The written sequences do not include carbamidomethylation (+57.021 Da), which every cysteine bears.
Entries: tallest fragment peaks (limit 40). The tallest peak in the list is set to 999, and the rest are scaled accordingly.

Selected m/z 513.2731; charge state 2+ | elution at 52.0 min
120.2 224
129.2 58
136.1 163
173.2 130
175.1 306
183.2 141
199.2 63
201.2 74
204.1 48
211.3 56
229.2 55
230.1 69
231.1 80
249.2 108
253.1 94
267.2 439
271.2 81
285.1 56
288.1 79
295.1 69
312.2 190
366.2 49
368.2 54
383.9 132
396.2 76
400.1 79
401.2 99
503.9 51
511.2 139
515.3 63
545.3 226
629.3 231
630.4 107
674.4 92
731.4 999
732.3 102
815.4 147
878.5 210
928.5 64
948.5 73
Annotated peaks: 175.1: y1, 288.1: y2, 545.3: y5, 674.4: y6, 731.4: y7, 366.2: y7(2+), 878.5: y8, 295.1: b2, 271.2: y2-17, 267.2: a2, 732.3: y7 13C
Best match: FFGEGTVLR, 99%
Chemical formula: C48H72N12O13
Theoretical neutral mass: 1024.5342 Da
Matched intensity: 48%
Backbone bonds with an ion: 6 of 8
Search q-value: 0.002
Taxon: Homo sapiens
Stretches of unproven order: G5-V7

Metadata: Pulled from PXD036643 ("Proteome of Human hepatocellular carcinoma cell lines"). Source organism: Homo sapiens. Recorded for this sample: run type: fraction series; strain: HCCLM3; material: cultured cells; health: hepatocellular carcinoma; medium: DMEM with 10% fetal bovine serum; extract: whole-cell lysate tryptic peptides, high-pH reversed-phase fractionated; fraction: 5. Digestion: trypsin. Measured on Q Exactive HF (HCD). Expect fragment mass errors of up to 0.5 m/z.